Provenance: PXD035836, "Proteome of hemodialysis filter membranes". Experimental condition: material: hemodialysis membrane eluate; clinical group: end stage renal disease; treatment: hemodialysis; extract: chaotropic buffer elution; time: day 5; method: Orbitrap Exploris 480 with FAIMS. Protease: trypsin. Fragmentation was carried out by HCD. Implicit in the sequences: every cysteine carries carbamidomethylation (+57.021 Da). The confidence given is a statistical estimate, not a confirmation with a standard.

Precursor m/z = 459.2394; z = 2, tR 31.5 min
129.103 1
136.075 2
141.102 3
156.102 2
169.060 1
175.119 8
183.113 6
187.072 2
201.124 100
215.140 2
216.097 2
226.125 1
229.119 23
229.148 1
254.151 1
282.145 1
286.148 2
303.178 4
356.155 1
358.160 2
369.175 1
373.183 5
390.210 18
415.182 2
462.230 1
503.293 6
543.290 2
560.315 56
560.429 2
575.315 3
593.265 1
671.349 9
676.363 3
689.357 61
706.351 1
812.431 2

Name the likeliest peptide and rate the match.
1. DLEGLSQR (secure)

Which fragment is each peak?
int(EG-H2O) 169.060; y1 175.119; int(EG) 187.072; a2 201.124; int(SQ) 216.097; b2 229.119; y2-NH3 286.148; y2 303.178; b3 358.160; y3-NH3 373.183; y3 390.210; b4 415.182; y4 503.293; y5-NH3 543.290; y5 560.315; y6-H2O 671.349; y6 689.357

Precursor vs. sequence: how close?
Calculated m/z: 459.2380; error: +3.1 ppm.

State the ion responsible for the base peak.
The peak at m/z 201.124 is the ion a2, which here means the first 2 residues (DL), charge 1+, minus CO.

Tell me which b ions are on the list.
b2, b3 and b4.

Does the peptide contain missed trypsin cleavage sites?
It has none.